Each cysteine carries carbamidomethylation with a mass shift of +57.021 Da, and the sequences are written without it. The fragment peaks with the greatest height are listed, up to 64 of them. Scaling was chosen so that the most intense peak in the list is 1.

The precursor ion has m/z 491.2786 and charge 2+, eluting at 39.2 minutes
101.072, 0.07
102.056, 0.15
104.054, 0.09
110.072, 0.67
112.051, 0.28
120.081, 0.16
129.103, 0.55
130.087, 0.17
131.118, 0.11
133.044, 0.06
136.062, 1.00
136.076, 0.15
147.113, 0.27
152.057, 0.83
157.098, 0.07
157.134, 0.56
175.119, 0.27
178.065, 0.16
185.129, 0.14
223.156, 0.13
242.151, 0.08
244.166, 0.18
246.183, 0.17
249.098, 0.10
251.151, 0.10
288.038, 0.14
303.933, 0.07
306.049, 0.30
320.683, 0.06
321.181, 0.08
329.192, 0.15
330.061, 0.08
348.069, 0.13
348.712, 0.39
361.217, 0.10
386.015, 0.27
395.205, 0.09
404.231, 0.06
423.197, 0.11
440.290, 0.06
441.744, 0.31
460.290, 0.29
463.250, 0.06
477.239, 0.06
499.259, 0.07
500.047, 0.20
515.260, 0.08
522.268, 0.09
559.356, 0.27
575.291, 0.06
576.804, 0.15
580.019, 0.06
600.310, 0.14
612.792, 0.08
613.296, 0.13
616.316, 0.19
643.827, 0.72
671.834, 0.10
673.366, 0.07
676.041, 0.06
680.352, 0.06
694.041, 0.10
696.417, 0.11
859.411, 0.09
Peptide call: VGEHVVSVR
P(correct): 0.99
Mods: none
Chemical formula: C42H72N14O13
Theoretical neutral mass: 980.5403 Da
Precursor mass error: +2.4 ppm
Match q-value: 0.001
Taxon: Mus musculus
Termini: one end was not made by the enzyme
Labelled peaks:
| m/z | ion |
|---|---|
| 102.056 | immonium E |
| 110.072 | immonium H |
| 129.103 | a2 |
| 157.098 | b2 |
| 175.119 | y1 |
| 348.712 | y6^2 |
| 361.217 | y3 |
| 395.205 | a4 |
| 404.231 | y7-H2O^2 |
| 423.197 | b4 |
| 441.744 | y8^2 |
| 460.290 | y4 |
| 522.268 | b5 |
| 559.356 | y5 |
| 696.417 | y6 |

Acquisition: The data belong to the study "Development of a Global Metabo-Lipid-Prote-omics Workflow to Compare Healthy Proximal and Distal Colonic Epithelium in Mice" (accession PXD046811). Sample species: Mus musculus. Conditions of this sample: genotype: wild type; health: healthy. The digesting enzyme was trypsin. Mass spectrometer Q Exactive HF-X, fragmentation HCD.